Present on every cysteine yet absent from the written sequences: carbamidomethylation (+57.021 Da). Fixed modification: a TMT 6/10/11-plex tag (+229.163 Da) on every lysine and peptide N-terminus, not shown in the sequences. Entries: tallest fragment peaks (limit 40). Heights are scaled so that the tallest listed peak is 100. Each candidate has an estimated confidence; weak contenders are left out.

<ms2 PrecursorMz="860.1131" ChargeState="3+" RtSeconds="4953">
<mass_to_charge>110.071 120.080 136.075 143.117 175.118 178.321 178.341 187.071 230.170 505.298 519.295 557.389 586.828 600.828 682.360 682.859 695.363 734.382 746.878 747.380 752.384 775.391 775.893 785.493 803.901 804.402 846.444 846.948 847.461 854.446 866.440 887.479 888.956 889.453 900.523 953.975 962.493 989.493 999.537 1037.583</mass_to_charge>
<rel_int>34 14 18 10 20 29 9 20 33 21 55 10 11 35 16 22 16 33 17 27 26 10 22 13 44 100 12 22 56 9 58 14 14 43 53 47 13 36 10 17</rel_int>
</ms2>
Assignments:
| m/z | ion |
|---|---|
| 175.118 | y1 |
| 734.382 | y6 |
| 847.461 | y7 |
| 962.493 | y8 |
| 695.363 | b10++ |
| 752.384 | b11++ |
| 866.440 | b13++ |
| 887.479 | b5-NH3 |
| 854.446 | precursor-NH3+++ |
| 120.080 | Imm-F |
| 136.075 | Imm-Y |
| 230.170 | tag ion |
Peptide: ELRFEIGEGENLDLPYGLER, 90%
Modifications: only the fixed ones
Monoisotopic mass: 2577.3278 Da
Share of listed intensity explained: 29%
Bonds covered: 6 of 19
Measured neutral mass: 2577.317 Da
Stretches of unproven order: E1-E10, P15-E19

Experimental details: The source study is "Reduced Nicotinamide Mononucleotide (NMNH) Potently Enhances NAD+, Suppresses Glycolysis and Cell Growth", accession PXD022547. This one is from Homo sapiens. The sample: material: cultured cells. Digest: trypsin. The instrument in this experiment was Orbitrap Fusion Lumos; ions were fragmented by HCD.